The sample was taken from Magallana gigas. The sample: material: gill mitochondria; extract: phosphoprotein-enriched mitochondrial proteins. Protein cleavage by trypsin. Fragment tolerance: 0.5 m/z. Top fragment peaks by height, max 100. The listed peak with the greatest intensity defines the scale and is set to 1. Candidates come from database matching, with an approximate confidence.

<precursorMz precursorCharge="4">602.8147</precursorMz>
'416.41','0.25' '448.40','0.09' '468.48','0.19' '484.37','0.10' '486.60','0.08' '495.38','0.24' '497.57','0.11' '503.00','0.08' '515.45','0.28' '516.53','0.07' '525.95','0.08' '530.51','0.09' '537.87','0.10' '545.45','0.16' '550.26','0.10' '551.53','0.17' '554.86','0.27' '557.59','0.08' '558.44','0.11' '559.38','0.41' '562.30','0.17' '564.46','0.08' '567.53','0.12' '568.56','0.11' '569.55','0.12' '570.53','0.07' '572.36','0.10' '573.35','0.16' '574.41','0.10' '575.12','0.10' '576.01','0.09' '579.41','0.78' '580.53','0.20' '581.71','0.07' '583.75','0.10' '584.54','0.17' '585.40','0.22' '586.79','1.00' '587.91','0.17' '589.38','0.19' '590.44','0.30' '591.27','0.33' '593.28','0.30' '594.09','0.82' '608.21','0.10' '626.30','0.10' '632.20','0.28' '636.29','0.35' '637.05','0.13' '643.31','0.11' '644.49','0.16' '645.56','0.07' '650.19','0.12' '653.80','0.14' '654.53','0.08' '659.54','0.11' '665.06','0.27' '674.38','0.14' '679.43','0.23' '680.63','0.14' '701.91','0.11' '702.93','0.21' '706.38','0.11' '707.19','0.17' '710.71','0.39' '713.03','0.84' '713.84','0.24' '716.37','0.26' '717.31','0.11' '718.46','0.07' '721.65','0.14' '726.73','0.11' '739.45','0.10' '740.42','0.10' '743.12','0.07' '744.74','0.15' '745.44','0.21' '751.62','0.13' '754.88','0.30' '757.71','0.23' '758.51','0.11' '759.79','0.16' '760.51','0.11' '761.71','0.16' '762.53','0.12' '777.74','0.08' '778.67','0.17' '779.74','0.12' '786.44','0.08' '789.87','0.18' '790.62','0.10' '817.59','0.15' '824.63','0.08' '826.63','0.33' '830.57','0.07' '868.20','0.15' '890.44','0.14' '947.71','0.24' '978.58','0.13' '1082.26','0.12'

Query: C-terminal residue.
It is lysine (K).

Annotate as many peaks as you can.
416.41 y(4)
515.45 y(5)
710.71 y(12)++
824.63 y(14)++
868.20 y(15)++
579.41 y(15)+++
448.40 b(4)
545.45 b(5)
674.38 b(6)
890.44 b(8)
826.63 b(14)++
947.71 b(16)++
1082.26 b(19)++
516.53 y(5) isotope

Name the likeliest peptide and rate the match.
- KGFDPESEVLKEYENQVLGVK | 99%

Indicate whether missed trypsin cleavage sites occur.
Cleavage was missed after K1 and K11, for a total of 2.

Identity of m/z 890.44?
Identity of m/z 890.44: b(8) - the first 8 residues (KGFDPESE), charge 1+.

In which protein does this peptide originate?
CDGSH iron sulfur domain-containing protein 3, mitochondrial (CGI_10011024, K1PIR9), residues 34 to 54.